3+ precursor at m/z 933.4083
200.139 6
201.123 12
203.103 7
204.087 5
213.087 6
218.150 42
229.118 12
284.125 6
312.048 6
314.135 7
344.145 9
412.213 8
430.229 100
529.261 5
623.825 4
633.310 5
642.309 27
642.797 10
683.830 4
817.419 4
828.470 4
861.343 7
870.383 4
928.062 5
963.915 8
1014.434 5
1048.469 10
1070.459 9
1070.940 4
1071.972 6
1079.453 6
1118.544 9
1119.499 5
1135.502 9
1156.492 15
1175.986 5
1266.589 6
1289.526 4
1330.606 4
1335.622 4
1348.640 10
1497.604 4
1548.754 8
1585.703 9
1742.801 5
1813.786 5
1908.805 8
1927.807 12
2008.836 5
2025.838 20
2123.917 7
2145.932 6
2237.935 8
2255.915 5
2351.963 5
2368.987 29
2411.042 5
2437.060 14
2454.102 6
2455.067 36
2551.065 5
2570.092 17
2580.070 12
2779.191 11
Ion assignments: y2 at 218.150, y4 at 430.229, y6 at 642.309, y10 at 1156.492, y11(2+) at 642.797, y13 at 1585.703, y16(2+) at 963.915, y21 at 2455.067, y22 at 2570.092, b2 at 229.118, b3 at 344.145, b15(2+) at 870.383, b20 at 2368.987, y2-18 at 200.139, y11-18 at 1266.589, y16-18 at 1908.805, y18-18 at 2123.917, y21-18 at 2437.060, b13-17 at 1497.604, b20-17 at 2351.963, b20-18(2+) at 1175.986, a2 at 201.123, DP internal at 213.087, PDA internal at 284.125, DPT internal at 314.135, PTDSK internal at 529.261
Top candidate: IDDPTDSKPEDWDKPEHIPDPDAK plus a calcium ion in place of two protons (+37.947 Da), site not determined - uncertain
Precursor neutral mass: 2797.203 Da

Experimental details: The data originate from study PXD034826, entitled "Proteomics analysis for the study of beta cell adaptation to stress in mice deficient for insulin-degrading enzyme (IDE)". Organism of origin: Mus musculus. Sample conditions: strain: NOD; material: pancreatic islets. Cleavage enzyme: trypsin. Instrument = timsTOF. Fragments with a clear isotope pattern were recalculated as singly charged ions.